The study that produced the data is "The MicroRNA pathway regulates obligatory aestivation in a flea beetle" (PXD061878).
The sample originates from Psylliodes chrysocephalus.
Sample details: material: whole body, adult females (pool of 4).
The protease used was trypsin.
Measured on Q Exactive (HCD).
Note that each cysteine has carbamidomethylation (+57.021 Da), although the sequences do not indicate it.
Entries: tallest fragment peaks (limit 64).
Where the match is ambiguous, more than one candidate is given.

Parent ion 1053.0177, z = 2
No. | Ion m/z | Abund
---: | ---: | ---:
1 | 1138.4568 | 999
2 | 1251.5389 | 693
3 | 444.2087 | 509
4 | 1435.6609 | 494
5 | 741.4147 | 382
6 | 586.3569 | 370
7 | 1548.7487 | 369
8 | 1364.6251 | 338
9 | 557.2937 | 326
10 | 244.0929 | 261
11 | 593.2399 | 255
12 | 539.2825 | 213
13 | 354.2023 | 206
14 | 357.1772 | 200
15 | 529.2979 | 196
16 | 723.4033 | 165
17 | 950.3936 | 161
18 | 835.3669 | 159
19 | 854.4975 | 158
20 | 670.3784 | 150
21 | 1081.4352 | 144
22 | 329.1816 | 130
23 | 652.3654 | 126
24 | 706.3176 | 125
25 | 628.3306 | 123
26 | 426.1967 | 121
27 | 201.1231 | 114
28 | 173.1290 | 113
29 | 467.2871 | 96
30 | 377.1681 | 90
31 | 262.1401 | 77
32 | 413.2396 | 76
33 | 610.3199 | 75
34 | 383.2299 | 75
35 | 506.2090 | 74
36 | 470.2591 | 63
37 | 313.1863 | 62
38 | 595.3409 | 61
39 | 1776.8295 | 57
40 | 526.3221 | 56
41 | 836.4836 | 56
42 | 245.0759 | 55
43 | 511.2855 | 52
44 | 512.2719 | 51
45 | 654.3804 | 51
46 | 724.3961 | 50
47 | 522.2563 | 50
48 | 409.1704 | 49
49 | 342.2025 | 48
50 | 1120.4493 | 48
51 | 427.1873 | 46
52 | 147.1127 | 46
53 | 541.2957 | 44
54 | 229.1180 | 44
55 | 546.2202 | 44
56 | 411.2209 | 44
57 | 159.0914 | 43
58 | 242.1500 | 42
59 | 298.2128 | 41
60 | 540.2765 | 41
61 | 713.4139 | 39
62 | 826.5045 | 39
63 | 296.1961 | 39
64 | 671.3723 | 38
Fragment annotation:
147.1127 y1
173.1290 a2
201.1231 b2
229.1180 int(DI)
242.1500 int(LQ)
244.0929 int(QD)
245.0759 int(DE)
262.1401 y2
298.2128 int(IIA)
329.1816 b3
342.2025 int(DII)
357.1772 int(LQD)
377.1681 y3
413.2396 int(DIIA)
426.1967 b4-H2O
444.2087 b4
470.2591 int(LQDI)
506.2090 y4
529.2979 a5
539.2825 b5-H2O
557.2937 b5
593.2399 y5
652.3654 b6-H2O
670.3784 b6
713.4139 a7
723.4033 b7-H2O
741.4147 b7
826.5045 a8
835.3669 y7
836.4836 b8-H2O
854.4975 b8
950.3936 y8
1081.4352 y9
1120.4493 y10-H2O
1138.4568 y10
1251.5389 y11
1364.6251 y12
1435.6609 y13
1548.7487 y14
Plausible peptides:
#1 SLQDIIAILGMDELSEDDK (99%)
Molecular formula: C89H149N21O35S; Bonds covered: 16 of 18; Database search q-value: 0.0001; Protein match: ATP synthase subunit beta (PSYICH_LOCUS10510, A0A9P0GE64); Protein positions: 423-441; Protein's organism: Psylliodes chrysocephalus; Measured neutral mass: 2104.021 Da